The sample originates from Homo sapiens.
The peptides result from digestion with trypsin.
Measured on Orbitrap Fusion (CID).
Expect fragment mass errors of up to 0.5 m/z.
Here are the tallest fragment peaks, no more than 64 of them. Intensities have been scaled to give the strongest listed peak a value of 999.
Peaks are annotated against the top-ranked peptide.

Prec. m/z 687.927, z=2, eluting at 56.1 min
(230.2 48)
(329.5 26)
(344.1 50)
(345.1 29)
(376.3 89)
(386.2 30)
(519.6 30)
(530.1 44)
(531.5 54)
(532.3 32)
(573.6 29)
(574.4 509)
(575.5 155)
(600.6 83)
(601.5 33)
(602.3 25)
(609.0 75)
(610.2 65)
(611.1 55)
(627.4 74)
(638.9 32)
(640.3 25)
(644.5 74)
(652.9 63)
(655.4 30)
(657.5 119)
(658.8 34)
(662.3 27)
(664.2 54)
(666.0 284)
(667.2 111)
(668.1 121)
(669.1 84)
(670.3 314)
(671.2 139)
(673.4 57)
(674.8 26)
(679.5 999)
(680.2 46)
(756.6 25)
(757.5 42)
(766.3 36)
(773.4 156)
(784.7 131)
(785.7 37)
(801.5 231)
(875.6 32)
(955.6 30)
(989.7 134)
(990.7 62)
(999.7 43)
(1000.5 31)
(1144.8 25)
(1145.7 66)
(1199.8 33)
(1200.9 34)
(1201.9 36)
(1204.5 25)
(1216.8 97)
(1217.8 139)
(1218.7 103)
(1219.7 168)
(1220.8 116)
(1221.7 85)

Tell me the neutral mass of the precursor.
1373.839 Da, obtained as 2 × (m/z − 1.00728).

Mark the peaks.
376.3: y1 +K[+229.1629]; 574.4: y3 +PT; 875.6: y6 +STI; 989.7: y7 +N; 386.2: b1 +[+229.1629]-R; 801.5: b5; 999.7: b7 +PT; 773.4: a5; 575.5: y3 13C; 990.7: y7 13C; 1000.5: b7 13C

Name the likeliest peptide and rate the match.
[+229.1629]-RNSTIPTK[+229.1629] 90%

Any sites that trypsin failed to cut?
Uncut after R1; total 1.

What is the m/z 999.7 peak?
For m/z 999.7, the assignment is b7: the first 7 residues (RNSTIPT), charge 1+.

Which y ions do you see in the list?
y1, y3, y6 and y7.